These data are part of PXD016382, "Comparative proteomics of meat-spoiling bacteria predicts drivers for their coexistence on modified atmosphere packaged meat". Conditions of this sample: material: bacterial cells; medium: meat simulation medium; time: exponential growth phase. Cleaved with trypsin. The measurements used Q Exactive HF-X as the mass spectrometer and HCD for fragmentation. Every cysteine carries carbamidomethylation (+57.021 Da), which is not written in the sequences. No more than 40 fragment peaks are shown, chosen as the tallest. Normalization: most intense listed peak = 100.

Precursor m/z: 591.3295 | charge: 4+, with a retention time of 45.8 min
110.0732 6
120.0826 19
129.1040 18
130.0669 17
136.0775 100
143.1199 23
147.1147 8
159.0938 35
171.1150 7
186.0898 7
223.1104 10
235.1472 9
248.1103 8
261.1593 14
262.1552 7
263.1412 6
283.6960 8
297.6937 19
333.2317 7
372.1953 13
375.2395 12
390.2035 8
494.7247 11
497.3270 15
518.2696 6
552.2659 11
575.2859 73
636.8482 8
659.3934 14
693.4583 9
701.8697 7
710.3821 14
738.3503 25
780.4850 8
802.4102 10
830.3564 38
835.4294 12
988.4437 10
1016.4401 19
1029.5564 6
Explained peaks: 262.16 = y2 +SR, 375.24 = y3 +L, 659.39 = y6 +GNI, 1029.56 = y9 +NQQ, 636.85 = y11 2+ +DK, 710.38 = y12 2+ +F, 835.43 = y14 2+ +SY, 497.33 = b4, 297.69 = b5 2+ +P, 693.46 = b6 +V, 780.49 = b7 +S, 701.87 = y12-NH3 2+, 120.08 = imm. F, 136.08 = imm. Y
First choice: INRLPVSYFDKNQQGNILSR - 0.99
Mass error: +14.2 ppm; Matched intensity: 38%; Cleavages seen: 10 of 19; Measured neutral mass: 2361.289 Da; Residues the ladder does not order: I1-L4, D10-K11, N12-Q14, G15-I17, S19-R20